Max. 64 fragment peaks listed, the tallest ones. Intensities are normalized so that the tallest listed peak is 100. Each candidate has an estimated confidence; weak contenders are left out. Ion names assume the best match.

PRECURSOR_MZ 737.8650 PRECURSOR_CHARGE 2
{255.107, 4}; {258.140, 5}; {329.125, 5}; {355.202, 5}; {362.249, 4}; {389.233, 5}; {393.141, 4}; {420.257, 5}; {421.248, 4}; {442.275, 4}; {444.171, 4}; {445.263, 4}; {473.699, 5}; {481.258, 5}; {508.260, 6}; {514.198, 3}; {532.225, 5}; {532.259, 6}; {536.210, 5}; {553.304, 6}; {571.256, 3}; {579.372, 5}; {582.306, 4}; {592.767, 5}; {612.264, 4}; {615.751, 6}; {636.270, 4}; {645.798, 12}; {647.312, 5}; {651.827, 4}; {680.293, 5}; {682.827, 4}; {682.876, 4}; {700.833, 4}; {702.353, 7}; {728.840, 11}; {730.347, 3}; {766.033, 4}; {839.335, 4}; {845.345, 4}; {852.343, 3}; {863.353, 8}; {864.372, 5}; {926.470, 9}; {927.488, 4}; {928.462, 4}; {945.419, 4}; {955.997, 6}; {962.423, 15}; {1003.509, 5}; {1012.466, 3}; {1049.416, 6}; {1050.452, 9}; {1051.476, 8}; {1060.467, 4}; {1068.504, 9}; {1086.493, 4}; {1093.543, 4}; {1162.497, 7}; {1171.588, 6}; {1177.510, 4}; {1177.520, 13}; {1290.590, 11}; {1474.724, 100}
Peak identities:
- 389.233: y3 +IEK
- 863.353: y6 +YE(na)C(cam)
- 962.423: y7 +V
- 1177.520: y9 +QS
- 1290.590: y10 +L
- 645.798: y10++
- 702.353: y11++ +I
- 926.470: b8
- 1086.493: b9 +C(cam)
- 258.140: y2-H2O
- 845.345: y6-H2O
- 1474.724: precursor
Possible peptides:
1. AILQSVYEC(cam)IEK + a sodium ion in place of a proton (+21.982 Da) (site open)	good
From protein: glycerol kinase (Gykl1, Q8C635)
Precursor neutral mass: 1473.715 Da

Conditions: The sample under study is from Mus musculus. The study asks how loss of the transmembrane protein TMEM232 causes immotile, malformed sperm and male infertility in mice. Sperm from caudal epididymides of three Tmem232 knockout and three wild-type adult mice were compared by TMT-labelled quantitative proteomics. The protein sample was treated with trypsin for digestion. The experiment used timsTOF Pro as its mass spectrometer. The peak lists were processed by MaxQuant, which moves fragments of known charge to their 1+ m/z.